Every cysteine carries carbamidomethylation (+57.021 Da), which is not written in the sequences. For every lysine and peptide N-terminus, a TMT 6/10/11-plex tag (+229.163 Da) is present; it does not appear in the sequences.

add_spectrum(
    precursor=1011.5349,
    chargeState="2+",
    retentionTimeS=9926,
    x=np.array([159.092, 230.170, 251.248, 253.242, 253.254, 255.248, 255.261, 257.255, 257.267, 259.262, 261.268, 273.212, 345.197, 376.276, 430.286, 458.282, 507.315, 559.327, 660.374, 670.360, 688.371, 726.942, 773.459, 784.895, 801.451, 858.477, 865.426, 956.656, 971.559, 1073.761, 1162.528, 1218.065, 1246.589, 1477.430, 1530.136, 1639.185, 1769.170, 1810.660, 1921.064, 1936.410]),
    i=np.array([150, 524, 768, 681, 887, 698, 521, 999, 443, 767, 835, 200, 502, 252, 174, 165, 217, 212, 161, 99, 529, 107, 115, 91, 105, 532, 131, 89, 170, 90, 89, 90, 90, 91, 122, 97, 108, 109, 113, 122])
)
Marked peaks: immonium W (159.092); cleaved tag (230.170); b1 (345.197); y1 (376.276); a2 (430.286); b2 (458.282); y2 (507.315); b3 (559.327); a4 (660.374); b4-H2O (670.360); b4 (688.371); a5 (773.459); b5 (801.451); b6 (858.477); y5 (865.426); b7 (971.559)
Call: DLTELGLWNEDMK (0.99)
Modifications: only the fixed ones
Calculated monoisotopic mass: 2021.0545 Da
Precursor mass error: +0.4 ppm
Share of listed intensity explained: 33%
Bond coverage: 10 of 12
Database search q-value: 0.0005
Protein's organism: Mytilus galloprovincialis
Order taken from the database: N9-D11

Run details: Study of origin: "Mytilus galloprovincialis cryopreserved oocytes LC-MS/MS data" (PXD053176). The origin of the sample is Mytilus galloprovincialis. The sample: material: oocytes; multiplexed conditions: seawater control, DMSO 1.5 M, ethylene glycol 1.5 M, each cryoprotectant with flash freezing or monitored slow freezing; fraction: 4. Protein digestion was performed with trypsin. Data were collected on LTQ Orbitrap Elite.